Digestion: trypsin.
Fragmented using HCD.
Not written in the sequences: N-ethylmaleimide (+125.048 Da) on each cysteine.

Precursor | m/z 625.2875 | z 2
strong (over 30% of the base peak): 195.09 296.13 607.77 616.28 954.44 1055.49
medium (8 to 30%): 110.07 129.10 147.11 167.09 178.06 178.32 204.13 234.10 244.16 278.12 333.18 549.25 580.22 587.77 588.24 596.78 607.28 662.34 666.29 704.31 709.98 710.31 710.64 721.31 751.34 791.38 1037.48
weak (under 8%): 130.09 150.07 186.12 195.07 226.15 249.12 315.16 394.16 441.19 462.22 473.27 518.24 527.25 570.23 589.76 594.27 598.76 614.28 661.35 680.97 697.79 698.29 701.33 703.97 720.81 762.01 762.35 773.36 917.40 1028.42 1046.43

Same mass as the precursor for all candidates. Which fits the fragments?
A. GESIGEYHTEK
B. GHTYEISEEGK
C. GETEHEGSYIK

B, which is GHTYEISEEGK. The number of matched b and y ions is 2 for A, 16 for B and 2 for C.

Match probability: 99%
Peaks accounted for:
- H immonium, 110.07
- y1-H2O, 129.10
- y1-NH3, 130.09
- y1, 147.11
- a2, 167.09
- y2-H2O, 186.12
- b2, 195.09
- y2, 204.13
- b3-H2O, 278.12
- b3, 296.13
- y3-H2O, 315.16
- y3, 333.18
- int(TYE), 394.16
- b4-H2O, 441.19
- y4, 462.22
- y5, 549.25
- b5-H2O, 570.23
- y10-H2O++, 587.77
- b5, 588.24
- y10++, 596.78
- p-H2O++, 616.28
- y6, 662.34
- b6, 701.33
- y7-H2O, 773.36
- y7, 791.38
- b8, 917.40
- y8, 954.44
- b9-H2O, 1028.42
- y9-H2O, 1037.48
- b9, 1046.43
- y9, 1055.49